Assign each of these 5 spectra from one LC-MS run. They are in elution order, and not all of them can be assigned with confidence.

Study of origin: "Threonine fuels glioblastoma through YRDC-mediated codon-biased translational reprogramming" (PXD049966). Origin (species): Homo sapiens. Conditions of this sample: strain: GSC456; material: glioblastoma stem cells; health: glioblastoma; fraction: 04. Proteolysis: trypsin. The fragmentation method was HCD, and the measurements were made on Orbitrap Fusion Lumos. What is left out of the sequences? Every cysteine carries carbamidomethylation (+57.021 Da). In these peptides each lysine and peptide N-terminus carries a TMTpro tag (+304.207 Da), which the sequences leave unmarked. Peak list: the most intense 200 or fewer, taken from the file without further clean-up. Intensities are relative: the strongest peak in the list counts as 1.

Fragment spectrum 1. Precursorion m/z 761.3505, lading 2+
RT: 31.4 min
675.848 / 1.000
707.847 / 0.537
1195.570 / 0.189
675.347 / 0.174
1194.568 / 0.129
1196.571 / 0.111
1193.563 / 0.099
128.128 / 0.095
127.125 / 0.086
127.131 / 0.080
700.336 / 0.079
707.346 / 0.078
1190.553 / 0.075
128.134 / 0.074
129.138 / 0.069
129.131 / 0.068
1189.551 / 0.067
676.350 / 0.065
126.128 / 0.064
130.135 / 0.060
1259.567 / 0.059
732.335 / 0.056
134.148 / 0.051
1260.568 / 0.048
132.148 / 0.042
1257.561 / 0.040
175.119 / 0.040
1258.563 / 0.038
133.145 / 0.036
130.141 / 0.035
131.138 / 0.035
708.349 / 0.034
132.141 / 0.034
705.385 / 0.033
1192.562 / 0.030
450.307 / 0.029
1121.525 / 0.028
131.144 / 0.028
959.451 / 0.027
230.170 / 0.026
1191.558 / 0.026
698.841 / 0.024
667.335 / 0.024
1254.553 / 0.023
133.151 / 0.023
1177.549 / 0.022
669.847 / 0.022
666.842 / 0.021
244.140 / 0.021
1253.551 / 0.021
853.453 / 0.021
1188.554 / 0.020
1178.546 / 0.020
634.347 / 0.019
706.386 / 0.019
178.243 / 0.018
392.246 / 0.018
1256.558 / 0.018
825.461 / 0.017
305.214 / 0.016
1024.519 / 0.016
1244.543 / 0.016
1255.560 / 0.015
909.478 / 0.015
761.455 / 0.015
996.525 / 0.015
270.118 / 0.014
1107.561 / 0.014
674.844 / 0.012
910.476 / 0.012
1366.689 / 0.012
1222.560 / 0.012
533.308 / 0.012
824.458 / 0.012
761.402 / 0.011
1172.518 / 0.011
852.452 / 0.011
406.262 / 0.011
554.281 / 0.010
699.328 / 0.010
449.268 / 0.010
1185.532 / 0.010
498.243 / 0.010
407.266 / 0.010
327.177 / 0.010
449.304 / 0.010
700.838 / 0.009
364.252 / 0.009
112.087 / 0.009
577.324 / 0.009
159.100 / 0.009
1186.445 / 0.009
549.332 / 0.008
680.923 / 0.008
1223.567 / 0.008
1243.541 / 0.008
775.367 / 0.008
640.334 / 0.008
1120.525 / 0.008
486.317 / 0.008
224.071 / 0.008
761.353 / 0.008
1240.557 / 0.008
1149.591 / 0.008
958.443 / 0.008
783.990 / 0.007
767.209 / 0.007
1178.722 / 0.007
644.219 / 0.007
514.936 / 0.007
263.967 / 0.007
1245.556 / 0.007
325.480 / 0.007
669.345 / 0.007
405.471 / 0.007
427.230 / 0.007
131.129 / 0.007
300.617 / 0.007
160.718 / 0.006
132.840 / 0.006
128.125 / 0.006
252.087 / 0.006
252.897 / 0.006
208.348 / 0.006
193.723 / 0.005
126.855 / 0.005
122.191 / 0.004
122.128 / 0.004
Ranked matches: unknown

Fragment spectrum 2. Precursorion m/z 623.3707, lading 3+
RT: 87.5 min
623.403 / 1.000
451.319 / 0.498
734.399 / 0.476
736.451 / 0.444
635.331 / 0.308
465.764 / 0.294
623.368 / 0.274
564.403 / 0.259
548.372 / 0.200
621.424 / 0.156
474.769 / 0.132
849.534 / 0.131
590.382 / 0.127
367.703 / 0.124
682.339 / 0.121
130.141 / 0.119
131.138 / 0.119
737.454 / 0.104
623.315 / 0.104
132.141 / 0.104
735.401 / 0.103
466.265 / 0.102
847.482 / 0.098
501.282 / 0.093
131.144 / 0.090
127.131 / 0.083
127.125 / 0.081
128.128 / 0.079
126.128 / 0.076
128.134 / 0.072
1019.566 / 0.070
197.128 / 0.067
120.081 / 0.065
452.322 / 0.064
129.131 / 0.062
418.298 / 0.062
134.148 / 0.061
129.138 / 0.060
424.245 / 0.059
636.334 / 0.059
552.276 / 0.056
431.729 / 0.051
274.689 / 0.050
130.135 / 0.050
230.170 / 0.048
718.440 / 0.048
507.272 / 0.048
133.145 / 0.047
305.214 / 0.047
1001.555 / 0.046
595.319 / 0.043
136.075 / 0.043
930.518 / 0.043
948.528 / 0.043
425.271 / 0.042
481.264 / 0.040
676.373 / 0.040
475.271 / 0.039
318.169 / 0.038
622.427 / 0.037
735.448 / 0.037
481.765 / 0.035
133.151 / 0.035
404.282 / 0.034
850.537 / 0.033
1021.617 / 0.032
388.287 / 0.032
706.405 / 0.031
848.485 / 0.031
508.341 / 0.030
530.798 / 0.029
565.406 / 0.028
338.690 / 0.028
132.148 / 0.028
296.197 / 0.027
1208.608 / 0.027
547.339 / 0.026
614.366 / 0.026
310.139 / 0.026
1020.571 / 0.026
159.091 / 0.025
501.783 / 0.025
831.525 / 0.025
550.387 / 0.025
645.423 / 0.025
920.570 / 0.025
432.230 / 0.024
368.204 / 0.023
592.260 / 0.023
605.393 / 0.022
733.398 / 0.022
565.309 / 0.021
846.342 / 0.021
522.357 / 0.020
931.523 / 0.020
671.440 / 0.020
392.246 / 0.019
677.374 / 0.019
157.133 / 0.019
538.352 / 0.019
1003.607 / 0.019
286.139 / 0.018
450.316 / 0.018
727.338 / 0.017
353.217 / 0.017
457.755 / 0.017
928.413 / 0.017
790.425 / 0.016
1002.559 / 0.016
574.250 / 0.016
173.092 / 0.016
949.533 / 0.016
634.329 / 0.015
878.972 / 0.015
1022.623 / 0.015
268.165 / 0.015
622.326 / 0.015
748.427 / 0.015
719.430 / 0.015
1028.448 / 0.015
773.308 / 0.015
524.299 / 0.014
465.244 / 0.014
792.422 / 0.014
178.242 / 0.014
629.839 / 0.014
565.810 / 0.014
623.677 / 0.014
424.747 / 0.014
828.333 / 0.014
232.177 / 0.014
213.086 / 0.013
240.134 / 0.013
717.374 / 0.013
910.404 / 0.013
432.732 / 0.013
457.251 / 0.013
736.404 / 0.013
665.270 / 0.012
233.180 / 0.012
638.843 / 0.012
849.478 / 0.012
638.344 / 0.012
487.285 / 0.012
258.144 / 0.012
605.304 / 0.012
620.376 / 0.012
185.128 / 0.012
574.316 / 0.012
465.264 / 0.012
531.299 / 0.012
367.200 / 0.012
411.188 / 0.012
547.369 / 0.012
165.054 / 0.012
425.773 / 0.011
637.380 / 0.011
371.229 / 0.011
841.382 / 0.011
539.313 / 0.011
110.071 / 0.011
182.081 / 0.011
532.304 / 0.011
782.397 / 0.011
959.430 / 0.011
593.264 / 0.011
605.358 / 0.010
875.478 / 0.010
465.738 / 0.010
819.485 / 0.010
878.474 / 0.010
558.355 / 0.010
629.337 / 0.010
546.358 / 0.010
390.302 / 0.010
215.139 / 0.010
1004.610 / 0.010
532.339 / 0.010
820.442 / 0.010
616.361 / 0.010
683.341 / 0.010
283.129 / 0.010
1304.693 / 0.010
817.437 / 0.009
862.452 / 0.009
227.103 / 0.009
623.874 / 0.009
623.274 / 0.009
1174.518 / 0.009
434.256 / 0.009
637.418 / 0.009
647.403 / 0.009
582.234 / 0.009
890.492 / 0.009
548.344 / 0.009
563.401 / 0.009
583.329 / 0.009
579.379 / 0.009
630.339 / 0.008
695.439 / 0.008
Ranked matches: no reliable match

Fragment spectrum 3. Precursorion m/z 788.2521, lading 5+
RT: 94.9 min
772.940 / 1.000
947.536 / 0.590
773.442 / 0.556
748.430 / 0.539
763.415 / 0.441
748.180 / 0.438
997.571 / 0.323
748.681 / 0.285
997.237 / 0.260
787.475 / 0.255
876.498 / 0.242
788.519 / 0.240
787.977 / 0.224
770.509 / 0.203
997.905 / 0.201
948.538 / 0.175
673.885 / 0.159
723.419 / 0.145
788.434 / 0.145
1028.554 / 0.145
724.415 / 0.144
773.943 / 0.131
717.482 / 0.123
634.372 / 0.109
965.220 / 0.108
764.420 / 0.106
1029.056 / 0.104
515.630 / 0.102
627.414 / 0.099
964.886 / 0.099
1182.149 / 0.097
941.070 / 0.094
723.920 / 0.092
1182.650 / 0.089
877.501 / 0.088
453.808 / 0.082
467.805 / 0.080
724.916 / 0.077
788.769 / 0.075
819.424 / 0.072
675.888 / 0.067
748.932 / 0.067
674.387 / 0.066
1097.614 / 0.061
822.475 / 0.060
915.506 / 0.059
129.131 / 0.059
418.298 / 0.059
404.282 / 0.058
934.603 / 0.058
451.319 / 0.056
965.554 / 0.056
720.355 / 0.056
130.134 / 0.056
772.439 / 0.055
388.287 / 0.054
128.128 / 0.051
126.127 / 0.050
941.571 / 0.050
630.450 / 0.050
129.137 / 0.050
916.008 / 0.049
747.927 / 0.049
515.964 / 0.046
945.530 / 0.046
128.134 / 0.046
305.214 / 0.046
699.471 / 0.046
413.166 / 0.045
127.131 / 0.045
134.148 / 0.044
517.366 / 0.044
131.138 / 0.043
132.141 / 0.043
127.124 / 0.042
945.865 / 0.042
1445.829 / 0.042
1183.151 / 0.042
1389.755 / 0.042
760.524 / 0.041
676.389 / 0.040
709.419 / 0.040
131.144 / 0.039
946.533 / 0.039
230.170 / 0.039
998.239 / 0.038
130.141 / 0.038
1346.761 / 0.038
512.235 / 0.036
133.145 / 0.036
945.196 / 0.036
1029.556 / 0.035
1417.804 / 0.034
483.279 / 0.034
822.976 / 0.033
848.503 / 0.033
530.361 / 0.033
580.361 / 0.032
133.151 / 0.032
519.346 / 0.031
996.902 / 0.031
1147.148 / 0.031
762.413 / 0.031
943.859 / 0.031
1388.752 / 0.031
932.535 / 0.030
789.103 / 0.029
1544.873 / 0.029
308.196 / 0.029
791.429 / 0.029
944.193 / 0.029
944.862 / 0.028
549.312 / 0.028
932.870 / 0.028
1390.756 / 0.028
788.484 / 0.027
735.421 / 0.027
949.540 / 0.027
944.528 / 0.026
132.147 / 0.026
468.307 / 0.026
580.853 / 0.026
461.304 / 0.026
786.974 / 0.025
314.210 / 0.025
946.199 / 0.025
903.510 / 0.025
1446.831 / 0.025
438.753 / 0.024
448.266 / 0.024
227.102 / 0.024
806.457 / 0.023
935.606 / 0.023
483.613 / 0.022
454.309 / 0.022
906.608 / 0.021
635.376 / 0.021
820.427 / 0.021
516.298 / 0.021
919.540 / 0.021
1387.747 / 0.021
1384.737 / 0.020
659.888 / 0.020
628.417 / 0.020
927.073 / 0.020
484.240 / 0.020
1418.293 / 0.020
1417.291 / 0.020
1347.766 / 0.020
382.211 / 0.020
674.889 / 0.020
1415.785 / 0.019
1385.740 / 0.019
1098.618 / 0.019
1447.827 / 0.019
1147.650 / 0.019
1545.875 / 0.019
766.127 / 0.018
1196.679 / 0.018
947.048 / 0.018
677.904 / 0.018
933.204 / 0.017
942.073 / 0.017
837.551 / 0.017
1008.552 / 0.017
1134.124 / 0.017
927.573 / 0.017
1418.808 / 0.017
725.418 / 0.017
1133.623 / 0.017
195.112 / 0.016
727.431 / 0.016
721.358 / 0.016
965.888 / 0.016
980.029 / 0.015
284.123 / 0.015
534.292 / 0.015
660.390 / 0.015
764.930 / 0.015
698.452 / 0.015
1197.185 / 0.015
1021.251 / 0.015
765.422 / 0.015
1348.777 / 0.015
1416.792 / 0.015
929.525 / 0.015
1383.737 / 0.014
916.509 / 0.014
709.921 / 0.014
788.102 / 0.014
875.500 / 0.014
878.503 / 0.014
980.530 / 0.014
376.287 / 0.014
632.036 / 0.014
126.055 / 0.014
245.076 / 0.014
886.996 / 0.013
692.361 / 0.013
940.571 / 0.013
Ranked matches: no confident match

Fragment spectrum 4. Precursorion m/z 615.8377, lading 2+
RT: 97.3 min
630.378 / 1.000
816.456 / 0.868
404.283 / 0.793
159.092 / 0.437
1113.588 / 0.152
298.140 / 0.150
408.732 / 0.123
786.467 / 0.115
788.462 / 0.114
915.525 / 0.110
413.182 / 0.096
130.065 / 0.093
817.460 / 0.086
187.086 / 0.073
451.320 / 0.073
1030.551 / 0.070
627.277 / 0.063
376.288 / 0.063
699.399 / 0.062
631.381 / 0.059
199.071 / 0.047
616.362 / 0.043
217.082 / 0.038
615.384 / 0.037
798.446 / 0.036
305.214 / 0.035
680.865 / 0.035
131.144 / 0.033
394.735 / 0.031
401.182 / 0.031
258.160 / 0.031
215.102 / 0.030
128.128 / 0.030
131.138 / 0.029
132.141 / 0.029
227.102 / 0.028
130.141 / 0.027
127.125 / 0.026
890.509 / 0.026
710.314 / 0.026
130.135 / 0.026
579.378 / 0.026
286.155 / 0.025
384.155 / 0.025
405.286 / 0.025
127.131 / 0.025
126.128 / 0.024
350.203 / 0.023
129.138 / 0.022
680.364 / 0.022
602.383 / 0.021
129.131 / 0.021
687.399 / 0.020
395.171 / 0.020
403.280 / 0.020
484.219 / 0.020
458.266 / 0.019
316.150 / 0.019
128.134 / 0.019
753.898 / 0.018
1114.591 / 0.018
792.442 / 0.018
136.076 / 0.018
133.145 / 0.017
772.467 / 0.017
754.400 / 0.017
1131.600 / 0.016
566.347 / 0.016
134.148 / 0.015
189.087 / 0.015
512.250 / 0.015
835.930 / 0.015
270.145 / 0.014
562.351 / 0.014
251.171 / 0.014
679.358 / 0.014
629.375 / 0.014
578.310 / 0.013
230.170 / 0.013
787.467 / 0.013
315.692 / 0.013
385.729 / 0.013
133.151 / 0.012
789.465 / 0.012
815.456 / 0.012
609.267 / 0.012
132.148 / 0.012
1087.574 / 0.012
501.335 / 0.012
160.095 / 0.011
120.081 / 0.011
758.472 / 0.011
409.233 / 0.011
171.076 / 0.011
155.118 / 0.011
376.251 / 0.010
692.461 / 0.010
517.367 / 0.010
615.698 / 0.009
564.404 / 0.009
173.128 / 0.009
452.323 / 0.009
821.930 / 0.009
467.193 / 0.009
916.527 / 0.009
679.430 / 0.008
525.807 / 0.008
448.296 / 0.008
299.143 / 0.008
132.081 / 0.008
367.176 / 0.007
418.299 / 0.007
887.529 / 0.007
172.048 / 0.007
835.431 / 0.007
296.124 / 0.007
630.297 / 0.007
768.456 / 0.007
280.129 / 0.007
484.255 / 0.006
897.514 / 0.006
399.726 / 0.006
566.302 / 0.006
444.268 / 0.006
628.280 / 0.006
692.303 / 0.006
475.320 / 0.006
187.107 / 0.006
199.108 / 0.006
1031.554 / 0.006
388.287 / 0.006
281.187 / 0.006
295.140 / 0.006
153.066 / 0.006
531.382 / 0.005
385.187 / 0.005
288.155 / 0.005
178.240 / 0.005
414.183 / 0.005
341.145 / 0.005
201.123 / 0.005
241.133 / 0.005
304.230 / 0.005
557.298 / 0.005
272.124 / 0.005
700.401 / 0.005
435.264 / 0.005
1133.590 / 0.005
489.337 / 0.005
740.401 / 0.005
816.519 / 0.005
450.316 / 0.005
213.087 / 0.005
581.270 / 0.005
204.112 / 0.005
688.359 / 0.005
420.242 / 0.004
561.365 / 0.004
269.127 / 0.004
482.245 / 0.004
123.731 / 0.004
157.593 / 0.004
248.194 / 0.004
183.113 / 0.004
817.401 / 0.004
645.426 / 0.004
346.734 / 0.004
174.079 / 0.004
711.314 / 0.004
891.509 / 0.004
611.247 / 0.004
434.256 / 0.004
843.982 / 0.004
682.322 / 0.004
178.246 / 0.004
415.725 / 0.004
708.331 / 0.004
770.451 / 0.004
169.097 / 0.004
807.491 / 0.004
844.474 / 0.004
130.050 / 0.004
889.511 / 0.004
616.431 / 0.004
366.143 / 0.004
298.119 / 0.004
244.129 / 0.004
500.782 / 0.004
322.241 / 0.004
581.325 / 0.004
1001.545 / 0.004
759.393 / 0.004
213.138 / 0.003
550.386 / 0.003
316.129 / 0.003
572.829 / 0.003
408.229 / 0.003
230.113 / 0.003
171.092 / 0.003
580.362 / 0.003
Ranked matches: not identified

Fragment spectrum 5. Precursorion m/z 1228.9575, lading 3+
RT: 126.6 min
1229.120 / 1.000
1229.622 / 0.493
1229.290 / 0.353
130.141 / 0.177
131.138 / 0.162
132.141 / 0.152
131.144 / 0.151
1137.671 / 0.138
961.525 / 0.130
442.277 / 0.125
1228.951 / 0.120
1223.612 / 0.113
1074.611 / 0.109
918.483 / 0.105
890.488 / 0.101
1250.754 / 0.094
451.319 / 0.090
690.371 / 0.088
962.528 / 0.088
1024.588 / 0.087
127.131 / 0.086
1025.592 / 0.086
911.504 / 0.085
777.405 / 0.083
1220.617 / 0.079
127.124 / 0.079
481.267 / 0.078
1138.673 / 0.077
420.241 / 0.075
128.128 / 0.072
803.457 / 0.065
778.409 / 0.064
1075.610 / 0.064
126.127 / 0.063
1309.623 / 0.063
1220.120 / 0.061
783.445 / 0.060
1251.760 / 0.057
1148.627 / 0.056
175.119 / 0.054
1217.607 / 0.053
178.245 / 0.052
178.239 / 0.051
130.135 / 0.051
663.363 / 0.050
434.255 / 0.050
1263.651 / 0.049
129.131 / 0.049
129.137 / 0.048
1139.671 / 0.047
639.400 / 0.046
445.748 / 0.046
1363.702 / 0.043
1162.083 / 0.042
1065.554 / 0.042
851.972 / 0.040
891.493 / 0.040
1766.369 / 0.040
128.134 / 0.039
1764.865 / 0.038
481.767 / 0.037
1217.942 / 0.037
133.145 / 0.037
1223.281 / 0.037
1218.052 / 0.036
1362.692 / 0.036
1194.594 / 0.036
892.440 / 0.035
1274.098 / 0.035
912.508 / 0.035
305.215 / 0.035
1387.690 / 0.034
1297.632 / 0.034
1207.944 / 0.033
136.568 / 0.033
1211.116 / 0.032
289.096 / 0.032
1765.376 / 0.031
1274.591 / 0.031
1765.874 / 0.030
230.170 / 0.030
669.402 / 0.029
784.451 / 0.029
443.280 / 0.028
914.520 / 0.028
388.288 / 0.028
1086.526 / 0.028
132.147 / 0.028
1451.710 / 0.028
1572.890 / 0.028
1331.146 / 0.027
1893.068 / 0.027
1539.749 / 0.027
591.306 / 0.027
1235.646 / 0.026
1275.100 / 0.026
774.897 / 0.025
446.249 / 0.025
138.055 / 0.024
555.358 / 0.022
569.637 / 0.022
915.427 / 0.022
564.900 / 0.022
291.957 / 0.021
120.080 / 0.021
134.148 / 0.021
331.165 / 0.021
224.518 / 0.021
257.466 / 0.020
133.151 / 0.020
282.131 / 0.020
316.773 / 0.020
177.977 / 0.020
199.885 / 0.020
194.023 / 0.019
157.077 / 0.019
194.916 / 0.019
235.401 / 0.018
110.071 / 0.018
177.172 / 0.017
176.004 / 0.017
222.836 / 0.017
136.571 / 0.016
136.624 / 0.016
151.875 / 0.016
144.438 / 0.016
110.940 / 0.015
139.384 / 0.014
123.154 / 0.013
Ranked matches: unassigned
A peptide near this m/z would explain some peaks: ETGANLAICQWGFDDEANHLLLQNNLPAVR, charge 3, m/z 1228.62; its peaks: 175.119 [y1], 442.277 [y4], 555.358 [y5], 663.363 [b4], 669.402 [y6], 777.405 [b5], 783.445 [y7], 890.488 [b6], 911.504 [y8], 961.525 [b7], 1024.588 [y9], 1074.611 [b8], 1137.671 [y10], 1250.754 [y11], 1362.692 [b10], 1572.890 [y14]